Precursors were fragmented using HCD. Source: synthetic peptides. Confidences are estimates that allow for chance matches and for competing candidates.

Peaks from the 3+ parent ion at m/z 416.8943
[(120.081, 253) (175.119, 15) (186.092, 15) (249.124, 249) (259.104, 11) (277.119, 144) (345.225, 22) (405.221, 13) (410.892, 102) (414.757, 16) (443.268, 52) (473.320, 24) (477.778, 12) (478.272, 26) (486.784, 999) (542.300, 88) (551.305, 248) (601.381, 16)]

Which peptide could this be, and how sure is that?
FESGNLQKAVR
Chance of being right: 0.99

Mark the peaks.
175.119: y1
345.225: y3
473.320: y4
601.381: y5
414.757: y7++
443.268: y8++
486.784: y9++
551.305: y10++
277.119: b2
477.778: y9-H2O++
478.272: y9-NH3++
542.300: y10-H2O++
249.124: a2
410.892: precursor-H2O+++
259.104: internal SGN
120.081: Imm-F

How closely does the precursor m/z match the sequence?
Calc. m/z 416.8947, error -0.9 ppm.